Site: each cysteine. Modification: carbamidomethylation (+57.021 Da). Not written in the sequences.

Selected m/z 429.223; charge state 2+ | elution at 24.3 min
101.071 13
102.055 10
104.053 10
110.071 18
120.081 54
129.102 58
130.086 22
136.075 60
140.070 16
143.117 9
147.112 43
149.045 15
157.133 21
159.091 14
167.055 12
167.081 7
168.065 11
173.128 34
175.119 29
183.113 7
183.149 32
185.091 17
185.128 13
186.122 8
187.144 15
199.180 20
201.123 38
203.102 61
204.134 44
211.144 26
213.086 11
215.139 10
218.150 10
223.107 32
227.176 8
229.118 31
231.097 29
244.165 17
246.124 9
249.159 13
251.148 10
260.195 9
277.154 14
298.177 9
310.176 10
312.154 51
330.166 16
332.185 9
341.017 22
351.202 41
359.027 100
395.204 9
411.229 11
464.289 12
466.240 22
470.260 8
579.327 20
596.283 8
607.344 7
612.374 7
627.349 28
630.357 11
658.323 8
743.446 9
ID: TEYLFGK [very high]
Mods: none; Monoisotopic mass: 856.4331 Da; Matched intensity: 35%; Protein match: Xyloglucan endotransglucosylase/hydrolase protein 24 (XTH24, P24806); Location: 62-68; Neutral mass: 856.431 Da; Stretches of unproven order: T1-E2
Identified fragments: 147.112 = y1, 204.134 = y2, 351.202 = y3, 464.289 = y4, 627.349 = y5, 231.097 = b2, 129.102 = y1-H2O, 130.086 = y1-NH3, 186.122 = y2-H2O, 213.086 = b2-H2O, 203.102 = a2, 102.055 = immonium E, 120.081 = immonium F, 136.075 = immonium Y

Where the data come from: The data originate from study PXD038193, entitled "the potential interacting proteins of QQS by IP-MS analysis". The sample material stems from Arabidopsis thaliana. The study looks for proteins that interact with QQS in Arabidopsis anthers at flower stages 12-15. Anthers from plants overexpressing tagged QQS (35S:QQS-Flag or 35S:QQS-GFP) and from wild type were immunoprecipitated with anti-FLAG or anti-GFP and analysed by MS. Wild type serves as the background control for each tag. Experimental condition: material: anthers; time: flower stage 12-15; genotype: QQS overexpression (35S:QQS-GFP); extract: anti-GFP immunoprecipitation. Protein cleavage by trypsin. Run on LTQ, fragmented with HCD.